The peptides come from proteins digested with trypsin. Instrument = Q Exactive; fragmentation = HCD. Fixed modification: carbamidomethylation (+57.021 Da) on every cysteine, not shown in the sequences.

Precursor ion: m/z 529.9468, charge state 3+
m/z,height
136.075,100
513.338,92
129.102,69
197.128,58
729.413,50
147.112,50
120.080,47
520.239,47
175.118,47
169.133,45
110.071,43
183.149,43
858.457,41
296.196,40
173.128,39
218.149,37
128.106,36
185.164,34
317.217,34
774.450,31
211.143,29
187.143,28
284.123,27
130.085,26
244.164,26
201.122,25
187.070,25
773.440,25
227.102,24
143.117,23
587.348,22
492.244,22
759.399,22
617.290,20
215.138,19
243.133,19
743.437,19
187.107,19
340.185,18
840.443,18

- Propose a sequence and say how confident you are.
    YGIGEPLESEPVVAK [0.99]

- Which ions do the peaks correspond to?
  147.11: y(1)+ | 218.15: y(2)+ | 317.22: y(3)+ | 513.34: y(5)+ | 729.41: y(7)+ | 858.46: y(8)+ | 520.24: b(5)+ | 617.29: b(6)+ | 129.10: y(1)-H2O+ | 130.09: y(1)-NH3+ | 201.12: y(2)-NH3+ | 840.44: y(8)-H2O+ | 492.24: a(5)+ | 284.12: int. GEP | 296.20: int. PVV | 340.19: int. EPL | 136.08: Y immonium

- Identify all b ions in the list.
  b5 and b6.

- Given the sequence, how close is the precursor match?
  We calculate m/z 529.9470, so the error is -0.4 ppm.